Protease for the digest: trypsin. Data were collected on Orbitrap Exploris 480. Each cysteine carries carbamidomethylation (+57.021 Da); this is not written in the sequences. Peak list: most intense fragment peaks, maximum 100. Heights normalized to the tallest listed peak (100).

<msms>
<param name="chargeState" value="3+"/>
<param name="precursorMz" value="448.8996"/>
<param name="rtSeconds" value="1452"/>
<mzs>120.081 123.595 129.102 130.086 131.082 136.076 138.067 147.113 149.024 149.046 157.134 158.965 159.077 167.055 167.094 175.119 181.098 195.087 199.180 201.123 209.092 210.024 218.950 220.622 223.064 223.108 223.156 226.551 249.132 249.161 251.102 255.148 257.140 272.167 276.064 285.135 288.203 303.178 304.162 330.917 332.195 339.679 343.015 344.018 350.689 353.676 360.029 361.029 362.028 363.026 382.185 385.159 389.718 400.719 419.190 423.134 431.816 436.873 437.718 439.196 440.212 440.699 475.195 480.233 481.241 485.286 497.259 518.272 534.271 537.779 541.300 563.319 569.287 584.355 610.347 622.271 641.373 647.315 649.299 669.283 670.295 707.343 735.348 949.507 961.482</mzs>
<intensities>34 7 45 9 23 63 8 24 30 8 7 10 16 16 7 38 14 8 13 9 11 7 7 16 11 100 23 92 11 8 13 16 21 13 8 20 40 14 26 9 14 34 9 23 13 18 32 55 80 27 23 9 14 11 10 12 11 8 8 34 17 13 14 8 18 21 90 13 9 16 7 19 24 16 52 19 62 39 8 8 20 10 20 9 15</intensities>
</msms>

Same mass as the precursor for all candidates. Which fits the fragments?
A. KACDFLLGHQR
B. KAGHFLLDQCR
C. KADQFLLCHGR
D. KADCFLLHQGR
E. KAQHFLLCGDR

Option A. Looking at matched b and y ions, we get 9 for A, 1 for B, 1 for C, 7 for D and 1 for E.

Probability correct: 99%
What each peak is:
120.081	imm(F)
175.119	y1
220.622	y3^2+
249.132	y4^2+
303.178	y2
475.195	b4
480.233	y4-NH3
497.259	y4
610.347	y5
622.271	b5
735.348	b6
Probably mixed in: HFLNGHGVNVPR, 3+, precursor 449.57. Ions: b2 285.135, y4 485.286, b5 569.287, y5 584.355, y6 641.373